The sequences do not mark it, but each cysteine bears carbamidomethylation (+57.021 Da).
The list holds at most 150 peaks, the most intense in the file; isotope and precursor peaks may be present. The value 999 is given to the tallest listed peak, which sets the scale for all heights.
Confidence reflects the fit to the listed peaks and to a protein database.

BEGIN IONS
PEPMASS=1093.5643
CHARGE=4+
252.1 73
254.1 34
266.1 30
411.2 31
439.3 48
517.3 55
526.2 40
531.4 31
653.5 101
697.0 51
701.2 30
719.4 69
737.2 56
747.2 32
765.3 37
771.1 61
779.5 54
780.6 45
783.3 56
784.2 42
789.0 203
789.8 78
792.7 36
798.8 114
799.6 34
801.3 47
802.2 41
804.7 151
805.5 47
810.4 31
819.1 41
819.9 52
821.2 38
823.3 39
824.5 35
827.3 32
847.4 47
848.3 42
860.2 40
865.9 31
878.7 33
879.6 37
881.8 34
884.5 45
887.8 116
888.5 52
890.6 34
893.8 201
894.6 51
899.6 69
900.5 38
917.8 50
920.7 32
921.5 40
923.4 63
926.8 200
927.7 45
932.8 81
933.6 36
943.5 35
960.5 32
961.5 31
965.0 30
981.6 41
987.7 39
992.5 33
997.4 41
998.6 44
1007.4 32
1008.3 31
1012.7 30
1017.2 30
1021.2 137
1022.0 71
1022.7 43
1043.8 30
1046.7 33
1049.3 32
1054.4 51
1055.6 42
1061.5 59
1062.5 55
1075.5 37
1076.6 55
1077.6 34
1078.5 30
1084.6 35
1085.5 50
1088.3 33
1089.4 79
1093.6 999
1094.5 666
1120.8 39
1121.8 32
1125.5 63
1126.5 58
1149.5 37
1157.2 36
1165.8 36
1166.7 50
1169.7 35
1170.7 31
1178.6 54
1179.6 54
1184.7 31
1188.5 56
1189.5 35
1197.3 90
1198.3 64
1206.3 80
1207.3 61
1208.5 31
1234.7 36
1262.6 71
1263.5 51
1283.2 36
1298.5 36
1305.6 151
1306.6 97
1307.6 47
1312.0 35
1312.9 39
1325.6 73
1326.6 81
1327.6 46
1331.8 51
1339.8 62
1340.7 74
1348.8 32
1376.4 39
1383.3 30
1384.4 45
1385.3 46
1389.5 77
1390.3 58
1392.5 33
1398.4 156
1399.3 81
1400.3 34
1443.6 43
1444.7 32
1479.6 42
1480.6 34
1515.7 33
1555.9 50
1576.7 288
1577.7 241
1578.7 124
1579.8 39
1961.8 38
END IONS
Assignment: AETHSSSTPVQHPIK[Label:13C(6)15N(2)]PVVHPTATPSTVPSSPFTLQSDHQPK[Label:13C(6)15N(2)] [99%]
Molecular formula: C180[13C]12H300N50[15N]4O62; Calculated mass: 4370.2266 Da; Precursor mass error: +0.3 ppm; Intensity explained: 29%; Taxon: Homo sapiens; Precursor neutral mass: 4370.228 Da
Annotated peaks: 252.1 y2; 439.3 b4; 517.3 y4; 526.2 b5; 653.5 y11^2+; 719.4 y6; 783.3 b8-18; 789.0 y14^2+; 798.8 b23-18^3+ or b23-17^3+; 801.3 b8; 804.7 b23^3+; 847.4 y7; 932.8 b27^3+ or y17^2+; 960.5 y8; 997.4 b10; 1021.2 b19^2+; 1061.5 y9; 1125.5 b11; 1197.3 b23-18^2+; 1206.3 b23^2+; 1234.7 y23^2+; 1262.6 b12; 1263.5 b12 M+1; 1298.5 b25^2+; 1305.6 y11; 1306.6 y11 M+1; 1348.8 b26^2+; 1392.5 y12; 1398.4 b27^2+; 1479.6 y13; 1480.6 y13 M+1; 1576.7 y14; 1577.7 y14 M+1

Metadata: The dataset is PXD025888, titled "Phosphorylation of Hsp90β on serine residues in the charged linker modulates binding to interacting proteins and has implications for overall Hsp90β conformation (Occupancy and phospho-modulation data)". Sample from Homo sapiens. The mass spectrometer used for acquisition was Orbitrap Fusion. The fragment scans are low resolution (about ±0.5 m/z).